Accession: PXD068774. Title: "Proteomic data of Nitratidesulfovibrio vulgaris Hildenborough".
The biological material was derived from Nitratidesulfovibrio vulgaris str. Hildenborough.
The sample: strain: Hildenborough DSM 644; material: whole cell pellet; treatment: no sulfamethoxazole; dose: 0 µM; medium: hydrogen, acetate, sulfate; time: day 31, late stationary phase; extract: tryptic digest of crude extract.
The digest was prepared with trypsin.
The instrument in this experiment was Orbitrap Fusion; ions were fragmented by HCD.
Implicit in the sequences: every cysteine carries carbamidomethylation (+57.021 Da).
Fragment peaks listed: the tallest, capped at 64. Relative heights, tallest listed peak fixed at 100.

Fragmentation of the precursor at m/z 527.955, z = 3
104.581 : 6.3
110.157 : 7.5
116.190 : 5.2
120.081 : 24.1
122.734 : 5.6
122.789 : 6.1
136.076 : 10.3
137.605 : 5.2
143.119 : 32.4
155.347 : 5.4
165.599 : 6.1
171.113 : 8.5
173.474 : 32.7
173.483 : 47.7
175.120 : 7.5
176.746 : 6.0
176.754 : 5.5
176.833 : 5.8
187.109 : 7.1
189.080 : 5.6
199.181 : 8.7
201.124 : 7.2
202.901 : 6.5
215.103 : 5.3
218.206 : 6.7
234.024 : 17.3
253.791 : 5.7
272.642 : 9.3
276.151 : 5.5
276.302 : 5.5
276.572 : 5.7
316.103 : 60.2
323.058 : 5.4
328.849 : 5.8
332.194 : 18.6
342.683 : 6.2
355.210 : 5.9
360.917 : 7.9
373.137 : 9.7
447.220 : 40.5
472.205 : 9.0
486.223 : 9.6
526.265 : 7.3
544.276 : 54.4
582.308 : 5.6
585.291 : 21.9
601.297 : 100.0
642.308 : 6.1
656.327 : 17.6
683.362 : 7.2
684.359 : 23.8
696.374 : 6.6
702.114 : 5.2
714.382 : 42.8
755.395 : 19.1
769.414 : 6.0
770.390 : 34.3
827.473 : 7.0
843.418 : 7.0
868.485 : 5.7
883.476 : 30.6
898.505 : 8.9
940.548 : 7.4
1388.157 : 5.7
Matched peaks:
601.297  y7
544.276  y6
714.382  y8
447.220  y5
143.119  int. VA-CO
684.359  b7
585.291  b6
755.395  b8
332.194  y4
373.137  int. DAGE
272.642  y6^2
472.205  b5
898.505  y10
171.113  int. VA
187.109  a2
827.473  y9
868.485  b9
215.103  b2
Assignment: VDAGEIVALIGPN(deam)GAGK (prob. 0.98)
Modified residues: deamidation on N13; Intensity explained: 45%; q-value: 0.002; Taxon: Nitratidesulfovibrio vulgaris; Stretches of unproven order: V1-D2, A3-E5, G14-K17